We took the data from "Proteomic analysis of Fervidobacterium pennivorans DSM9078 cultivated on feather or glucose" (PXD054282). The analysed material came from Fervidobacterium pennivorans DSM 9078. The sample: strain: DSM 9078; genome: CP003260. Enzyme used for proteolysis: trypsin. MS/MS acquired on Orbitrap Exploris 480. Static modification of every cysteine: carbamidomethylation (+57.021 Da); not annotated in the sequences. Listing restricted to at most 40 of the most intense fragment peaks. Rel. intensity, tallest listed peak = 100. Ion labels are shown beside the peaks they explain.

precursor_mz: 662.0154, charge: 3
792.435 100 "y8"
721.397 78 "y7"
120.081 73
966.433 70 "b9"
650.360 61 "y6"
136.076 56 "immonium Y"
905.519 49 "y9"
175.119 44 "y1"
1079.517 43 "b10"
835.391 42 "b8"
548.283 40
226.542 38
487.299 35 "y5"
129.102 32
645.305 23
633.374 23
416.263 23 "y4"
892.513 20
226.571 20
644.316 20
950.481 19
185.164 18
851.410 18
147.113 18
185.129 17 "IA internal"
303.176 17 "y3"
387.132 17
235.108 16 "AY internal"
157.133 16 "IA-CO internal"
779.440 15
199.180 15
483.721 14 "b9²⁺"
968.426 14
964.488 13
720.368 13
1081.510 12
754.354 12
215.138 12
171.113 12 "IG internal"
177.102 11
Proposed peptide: DPHSVLEGMIIAAYAIGAR
ID confidence: almost certain, 99%
Elemental formula: C88H142N24O26S
Precursor error: -0.2 ppm
Backbone bonds with an ion: 10 of 18
Source protein: NADH:ubiquinone oxidoreductase, NADH-binding (51 kD) subunit (Ferpe_0861, H9UBT2)
Residues: 249-267
Protein's organism: Fervidobacterium pennivorans
Residues whose order the peaks leave open: D1-G8, G17-A18